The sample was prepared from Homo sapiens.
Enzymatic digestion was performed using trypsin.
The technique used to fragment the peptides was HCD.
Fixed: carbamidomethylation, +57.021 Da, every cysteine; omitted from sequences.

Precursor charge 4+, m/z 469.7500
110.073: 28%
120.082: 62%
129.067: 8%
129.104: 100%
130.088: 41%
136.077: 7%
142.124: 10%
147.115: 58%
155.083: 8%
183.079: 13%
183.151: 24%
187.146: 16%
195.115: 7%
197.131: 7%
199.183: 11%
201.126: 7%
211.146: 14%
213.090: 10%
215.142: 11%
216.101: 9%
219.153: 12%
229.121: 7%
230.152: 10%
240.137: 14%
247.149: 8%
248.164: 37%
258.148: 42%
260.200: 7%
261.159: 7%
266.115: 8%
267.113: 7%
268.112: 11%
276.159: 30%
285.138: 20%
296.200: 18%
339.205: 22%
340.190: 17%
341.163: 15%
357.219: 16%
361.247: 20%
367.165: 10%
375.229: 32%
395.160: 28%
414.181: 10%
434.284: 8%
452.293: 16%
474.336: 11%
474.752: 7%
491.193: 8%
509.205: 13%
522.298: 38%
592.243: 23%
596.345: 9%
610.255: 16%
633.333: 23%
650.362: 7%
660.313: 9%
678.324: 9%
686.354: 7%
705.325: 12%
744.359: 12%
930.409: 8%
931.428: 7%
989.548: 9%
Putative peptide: EATENTIKPLEQFVEK 90%
Modifications: none
Chemical formula: C83H134N20O29
Precursor mass error: +4.4 ppm
Explained intensity: 44%
Bonds covered: 6 of 15
Observed mass: 1874.971 Da
Peak assignments: y1 = 147.115 | y2 = 276.159 | y3 = 375.229 | y4 = 522.298 | y5 = 650.362 | y8 = 989.548 | y1-H2O = 129.104 | y1-NH3 = 130.088 | y2-H2O = 258.148 | y3-H2O = 357.219 | y5-NH3 = 633.333 | b2-H2O = 183.079 | int. PLE = 340.190 | imm(F) = 120.082